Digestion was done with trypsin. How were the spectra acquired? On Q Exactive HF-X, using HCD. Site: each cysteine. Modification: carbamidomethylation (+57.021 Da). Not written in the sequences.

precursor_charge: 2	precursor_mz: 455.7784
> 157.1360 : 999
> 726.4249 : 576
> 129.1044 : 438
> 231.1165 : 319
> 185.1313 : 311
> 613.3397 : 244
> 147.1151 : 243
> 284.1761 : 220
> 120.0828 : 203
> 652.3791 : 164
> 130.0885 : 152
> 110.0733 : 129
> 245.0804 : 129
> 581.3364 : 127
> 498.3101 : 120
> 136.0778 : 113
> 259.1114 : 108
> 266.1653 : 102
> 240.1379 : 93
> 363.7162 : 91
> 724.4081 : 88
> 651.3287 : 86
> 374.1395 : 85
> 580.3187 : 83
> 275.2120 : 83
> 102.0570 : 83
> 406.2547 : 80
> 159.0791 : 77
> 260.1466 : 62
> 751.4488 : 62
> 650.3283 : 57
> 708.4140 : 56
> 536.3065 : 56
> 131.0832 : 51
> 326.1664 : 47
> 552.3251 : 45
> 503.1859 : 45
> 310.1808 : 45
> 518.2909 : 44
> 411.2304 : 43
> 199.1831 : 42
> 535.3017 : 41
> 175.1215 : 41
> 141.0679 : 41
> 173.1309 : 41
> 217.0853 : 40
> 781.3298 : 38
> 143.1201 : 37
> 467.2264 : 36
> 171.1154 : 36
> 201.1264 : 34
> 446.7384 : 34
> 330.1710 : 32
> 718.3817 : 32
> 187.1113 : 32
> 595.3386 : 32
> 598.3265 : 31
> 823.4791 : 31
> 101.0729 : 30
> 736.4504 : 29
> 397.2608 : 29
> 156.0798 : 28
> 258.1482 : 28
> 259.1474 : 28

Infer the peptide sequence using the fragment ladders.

The neutral mass calculated from the precursor m/z 455.7784 and charge 2+ is 909.542 Da.

y ions read from the C-terminal end; the starting point is water plus a proton (19.018):
y1 147.1151: +128.0973 = K
y2 284.1761: +137.0610 = H
y3 397.2608: +113.0847 = L/I
y4 498.3101: +101.0493 = T
y5 613.3397: +115.0296 = D
y6 726.4249: +113.0852 = L/I
What is left from the last y ion to MH+: 184.12 = a gap that may be A + L/I (this step gives no order)

These steps get as far as <184.12>LDTLHK, leaving the gaps open. Mass does not tell L from I, so L stands for either.

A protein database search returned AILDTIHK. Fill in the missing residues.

184.12 = AI (calculated 184.121)
Whole peptide: calculated 909.528 Da, measured 909.542.

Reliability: confident, 99%
Annotation: 157.14 = a2, 726.42 = y6, 129.10 = y1-H2O, 185.13 = b2, 613.34 = y5, 147.12 = y1, 284.18 = y2, 130.09 = y1-NH3, 110.07 = immonium H, 498.31 = y4, 266.17 = y2-H2O, 363.72 = y6 2+, 708.41 = y6-H2O, 217.09 = DT internal, 330.17 = LDT internal, 397.26 = y3
Another precursor seems to contribute: GTVAGITYK/2 at m/z 455.26, with 159.08 = b2, 258.15 = b3, 310.18 = y2, 411.23 = y3, 581.34 = y5, 652.38 = y6, 751.45 = y7